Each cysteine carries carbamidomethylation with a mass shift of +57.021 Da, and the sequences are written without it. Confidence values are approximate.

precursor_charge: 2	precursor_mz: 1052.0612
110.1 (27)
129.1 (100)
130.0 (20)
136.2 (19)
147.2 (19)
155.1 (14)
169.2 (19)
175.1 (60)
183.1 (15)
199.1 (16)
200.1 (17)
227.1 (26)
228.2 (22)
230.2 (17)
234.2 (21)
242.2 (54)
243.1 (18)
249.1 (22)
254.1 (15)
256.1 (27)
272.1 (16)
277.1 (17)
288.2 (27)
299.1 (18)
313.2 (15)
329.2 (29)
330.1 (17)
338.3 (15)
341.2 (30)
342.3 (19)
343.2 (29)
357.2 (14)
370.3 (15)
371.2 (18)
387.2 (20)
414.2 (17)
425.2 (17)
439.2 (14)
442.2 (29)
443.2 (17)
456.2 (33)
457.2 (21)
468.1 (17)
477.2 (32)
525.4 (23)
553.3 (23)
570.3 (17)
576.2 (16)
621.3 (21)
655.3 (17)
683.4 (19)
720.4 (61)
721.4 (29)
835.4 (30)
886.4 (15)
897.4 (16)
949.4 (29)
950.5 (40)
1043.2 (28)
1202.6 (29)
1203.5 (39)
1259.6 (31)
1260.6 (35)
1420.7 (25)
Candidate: LKVDNLCGPGVNDVSFVLR as its M+1 isotope
Match confidence: high, 90%
Bonds covered: 14 of 18 | Neutral mass: 2102.108 Da (M+1 peak)
Fragment assignments: [(175.1, "y1"), (242.2, "b2"), (288.2, "y2"), (313.2, "a3"), (341.2, "b3"), (387.2, "y3"), (439.2, "b4-NH3"), (456.2, "b4"), (553.3, "b5-NH3 or y10^2"), (570.3, "b5"), (621.3, "y5"), (655.3, "a6"), (683.4, "b6"), (720.4, "y6"), (721.4, "y6 iso1"), (835.4, "y7"), (949.4, "y8"), (1202.6, "y11"), (1259.6, "y12")]

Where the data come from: Proteins were cut into peptides with trypsin. Data were collected on Orbitrap Fusion Lumos. MS2 resolution: low (0.5 m/z tolerance).